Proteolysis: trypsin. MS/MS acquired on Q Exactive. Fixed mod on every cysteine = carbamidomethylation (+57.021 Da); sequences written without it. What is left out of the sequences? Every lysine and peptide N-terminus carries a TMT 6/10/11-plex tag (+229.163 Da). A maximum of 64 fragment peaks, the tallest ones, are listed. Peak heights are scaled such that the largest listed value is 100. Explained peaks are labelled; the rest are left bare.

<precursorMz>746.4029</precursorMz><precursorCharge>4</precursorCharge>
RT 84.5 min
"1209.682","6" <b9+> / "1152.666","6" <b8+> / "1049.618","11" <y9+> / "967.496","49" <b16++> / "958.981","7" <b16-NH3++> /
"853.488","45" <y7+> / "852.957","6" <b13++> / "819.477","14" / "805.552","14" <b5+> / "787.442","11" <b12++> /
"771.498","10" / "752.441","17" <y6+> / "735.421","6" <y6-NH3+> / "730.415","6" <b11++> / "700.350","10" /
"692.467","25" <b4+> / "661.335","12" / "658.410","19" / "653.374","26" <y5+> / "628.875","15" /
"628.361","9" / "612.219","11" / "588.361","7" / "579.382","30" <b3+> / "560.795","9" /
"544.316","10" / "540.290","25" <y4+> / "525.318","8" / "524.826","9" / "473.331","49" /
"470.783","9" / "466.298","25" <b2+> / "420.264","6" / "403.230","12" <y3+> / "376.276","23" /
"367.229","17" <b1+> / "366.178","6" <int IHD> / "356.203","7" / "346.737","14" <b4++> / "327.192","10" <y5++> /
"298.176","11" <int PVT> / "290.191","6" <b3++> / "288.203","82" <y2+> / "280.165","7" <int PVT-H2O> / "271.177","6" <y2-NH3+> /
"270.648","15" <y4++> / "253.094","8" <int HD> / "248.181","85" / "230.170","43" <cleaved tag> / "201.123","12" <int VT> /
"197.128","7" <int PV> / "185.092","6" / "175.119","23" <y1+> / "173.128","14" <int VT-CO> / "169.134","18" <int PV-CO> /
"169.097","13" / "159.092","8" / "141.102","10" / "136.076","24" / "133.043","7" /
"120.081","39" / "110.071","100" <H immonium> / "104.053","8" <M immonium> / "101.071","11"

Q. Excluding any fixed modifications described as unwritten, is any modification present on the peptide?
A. No modification to report.

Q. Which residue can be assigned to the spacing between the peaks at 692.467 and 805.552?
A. Here the gap is 113.085, a match for leucine or isoleucine (L/I) with its residue mass of 113.084.

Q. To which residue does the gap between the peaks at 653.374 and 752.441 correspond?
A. The residue matching the gap of 99.067 is valine (V), residue mass 99.068.

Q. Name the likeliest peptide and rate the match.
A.
1. HVIIIMTDGLHNMGGDPVTVIHDIR (very high)

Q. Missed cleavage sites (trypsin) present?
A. Missed cleavages: none.

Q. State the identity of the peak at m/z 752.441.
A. mz=752.441; ion=y6+; description=the last 6 residues (VIHDIR), charge 1+

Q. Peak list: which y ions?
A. y1, y2, y3, y4, y5, y6, y7 and y9.